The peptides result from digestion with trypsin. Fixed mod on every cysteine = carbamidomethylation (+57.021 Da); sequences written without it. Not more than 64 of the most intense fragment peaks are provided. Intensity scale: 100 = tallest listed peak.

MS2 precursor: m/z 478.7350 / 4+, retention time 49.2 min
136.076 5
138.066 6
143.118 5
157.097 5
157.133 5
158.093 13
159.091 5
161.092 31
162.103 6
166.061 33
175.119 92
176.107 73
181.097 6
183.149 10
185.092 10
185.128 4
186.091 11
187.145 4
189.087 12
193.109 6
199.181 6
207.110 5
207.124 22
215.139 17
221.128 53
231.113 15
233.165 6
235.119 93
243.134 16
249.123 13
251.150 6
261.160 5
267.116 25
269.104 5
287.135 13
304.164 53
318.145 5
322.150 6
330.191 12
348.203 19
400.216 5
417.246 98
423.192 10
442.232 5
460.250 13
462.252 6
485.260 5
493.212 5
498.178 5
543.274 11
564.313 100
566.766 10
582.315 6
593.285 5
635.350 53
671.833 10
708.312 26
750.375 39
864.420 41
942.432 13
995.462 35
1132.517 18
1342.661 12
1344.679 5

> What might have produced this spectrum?
FTSPHPLHMNDAFLER
P(correct): 99%

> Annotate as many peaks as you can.
- 564.313: y4
- 417.246: y3
- 235.119: int. PH
- 175.119: y1
- 304.164: y2
- 221.128: a2
- 635.350: y5
- 864.420: y7
- 750.375: y6
- 995.462: y8
- 161.092: int. TS-CO
- 708.312: int. PLHMND
- 207.124: int. PH-CO
- 348.203: int. HPL
- 1132.517: y9
- 215.139: int. LE-CO
- 243.134: int. LE
- 231.113: b2-H2O
- 287.135: y2-NH3
- 249.123: b2
- 158.093: y1-NH3
- 189.087: int. TS
- 1342.661: y11
- 671.833: y11++
- 566.766: y9++
- 185.092: int. SP
- 423.192: int. TSPH
- 233.165: int. FL-CO
- 322.150: int. SPH
- 582.315: int. PHPLH
- 251.150: int. LH
- 400.216: y3-NH3
- 261.160: int. FL
- 157.097: int. SP-CO
- 269.104: int. HM
- 485.260: int. HPLH
- 498.178: int. HMND
- 318.145: b3-H2O
- 593.285: int. PLHMN

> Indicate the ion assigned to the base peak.
Ion y4 is the peak at m/z 564.313: the last 4 residues (FLER), charge 1+.

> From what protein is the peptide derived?
tRNA-2-methylthio-N(6)-dimethylallyladenosine synthase (miaB, Q9ZMG6, Helicobacter pylori), residues 228 to 243.